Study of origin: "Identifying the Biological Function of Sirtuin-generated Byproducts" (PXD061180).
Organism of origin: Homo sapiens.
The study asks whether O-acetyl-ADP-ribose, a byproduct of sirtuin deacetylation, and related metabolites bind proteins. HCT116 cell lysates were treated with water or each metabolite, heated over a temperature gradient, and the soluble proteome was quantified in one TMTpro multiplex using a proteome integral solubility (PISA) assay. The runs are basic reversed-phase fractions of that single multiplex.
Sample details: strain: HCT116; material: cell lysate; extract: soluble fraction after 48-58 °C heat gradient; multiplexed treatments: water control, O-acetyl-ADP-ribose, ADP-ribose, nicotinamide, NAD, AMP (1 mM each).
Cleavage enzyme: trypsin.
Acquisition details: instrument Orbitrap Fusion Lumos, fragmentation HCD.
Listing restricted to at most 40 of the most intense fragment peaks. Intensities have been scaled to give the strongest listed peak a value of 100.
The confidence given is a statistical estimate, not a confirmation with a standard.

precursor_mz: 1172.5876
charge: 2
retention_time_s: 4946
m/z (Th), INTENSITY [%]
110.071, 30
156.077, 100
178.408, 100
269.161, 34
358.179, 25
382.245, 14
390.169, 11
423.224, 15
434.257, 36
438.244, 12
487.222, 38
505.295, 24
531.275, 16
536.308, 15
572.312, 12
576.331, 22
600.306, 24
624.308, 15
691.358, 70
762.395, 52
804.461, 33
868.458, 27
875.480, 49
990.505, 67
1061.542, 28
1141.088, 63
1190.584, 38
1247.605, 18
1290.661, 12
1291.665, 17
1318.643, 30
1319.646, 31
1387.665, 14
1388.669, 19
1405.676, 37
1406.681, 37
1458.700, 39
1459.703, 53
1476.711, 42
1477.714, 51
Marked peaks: 110.07 (imm H); 156.08 (y1+); 269.16 (y2+); 358.18 (int. PLM[Oxidation]); 382.25 (y3+); 390.17 (int. LM[Oxidation]E); 434.26 (b1+); 487.22 (int. PLM[Oxidation]E); 505.30 (b2+); 576.33 (b3+); 600.31 (int. PLM[Oxidation]EL); 691.36 (b4+); 762.40 (b5+); 804.46 (y7-CH4SO+); 868.46 (y7+); 875.48 (b6+); 990.51 (b7+); 1061.54 (b8+); 1190.58 (b9+); 1247.61 (b10+); 1290.66 (y13-CH4SO+); 1291.67 (y13-CH4SO+ isotope); 1318.64 (b11+); 1319.65 (b11+ isotope); 1387.67 (b12-H2O+); 1388.67 (b12-H2O+ isotope); 1405.68 (b12+); 1406.68 (b12+ isotope); 1458.70 (b13-H2O+); 1459.70 (b13-H2O+ isotope); 1476.71 (b13+); 1477.71 (b13+ isotope)
Leading candidate: [TMTpro]-EAADAIDAEGASAPLM[Oxidation]ELLH
Posterior probability: 0.98
Theoretical neutral mass: 2343.1589 Da | Precursor error: +0.8 ppm | Bonds covered: 16 of 19 | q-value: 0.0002 | Protein match: Junction plakoglobin (JUP, P14923) | Position in protein: 616-635 | Neutral mass: 2343.161 Da